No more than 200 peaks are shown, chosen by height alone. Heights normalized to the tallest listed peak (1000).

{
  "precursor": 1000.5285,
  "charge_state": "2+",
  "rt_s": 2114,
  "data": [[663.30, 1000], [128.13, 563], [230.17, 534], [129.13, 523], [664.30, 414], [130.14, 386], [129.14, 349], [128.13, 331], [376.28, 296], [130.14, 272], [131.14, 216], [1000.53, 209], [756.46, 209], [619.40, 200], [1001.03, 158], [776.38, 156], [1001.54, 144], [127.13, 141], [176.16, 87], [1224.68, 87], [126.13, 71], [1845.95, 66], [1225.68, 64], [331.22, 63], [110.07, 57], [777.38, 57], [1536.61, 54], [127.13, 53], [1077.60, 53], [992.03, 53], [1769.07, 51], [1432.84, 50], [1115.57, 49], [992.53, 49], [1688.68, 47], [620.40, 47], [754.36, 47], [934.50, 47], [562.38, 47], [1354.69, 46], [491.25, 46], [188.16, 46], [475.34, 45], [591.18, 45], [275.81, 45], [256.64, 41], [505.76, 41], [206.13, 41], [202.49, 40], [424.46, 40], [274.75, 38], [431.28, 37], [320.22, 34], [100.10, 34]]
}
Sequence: (tmt)-TC(cam)GDIPELEHGSVK(tmt) - confident
Mods: a TMT 6/10/11-plex tag on the N-terminus, carbamidomethylation on C2 and a TMT 6/10/11-plex tag on K14 | Formula: C80[13C]8H144N20[15N]2O28S | Matched intensity: 86% | Bond coverage: 9 of 13 | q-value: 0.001 | From protein: Complement factor H-related protein C (Cfhr4, Q0KHD3) | Position in protein: 393-406 | Organism: Mus musculus | Residues whose order the peaks leave open: G3-D4, P6-E9
Peak annotations: y1 at 376.28, y2 at 475.34, y3 at 562.38, y4 at 619.40, y5 at 756.46, y9 at 1224.68, b1 at 331.22, b2 at 491.25, b4 at 663.30, b5 at 776.38, b12-H2O^2 at 754.36, precursor^2 at 1000.53, imm H at 110.07, whole tag at 230.17, tag reporter at 126.13, tag reporter at 127.13, tag reporter at 127.13, tag reporter at 128.13, tag reporter at 128.13, tag reporter at 129.13, tag reporter at 129.14, tag reporter at 130.14, tag reporter at 130.14, tag reporter at 131.14, y4+i at 620.40, b4+i at 664.30, b5+i at 777.38, precursor^2+i at 1001.03, precursor^2+2i at 1001.54, y9+i at 1225.68

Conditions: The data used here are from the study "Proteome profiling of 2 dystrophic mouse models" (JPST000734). The sample comes from Mus musculus. Experimental condition: strain: C57BL/6 background; material: tibialis anterior muscle; health: mixed: healthy and Duchenne muscular dystrophy models; time: 80 weeks of age; multiplexed genotypes: wild type, mdx, mdx52 (3 mice each); fraction: IEF fraction 60. The digestion used trypsin. Run on Q Exactive, fragmented with HCD.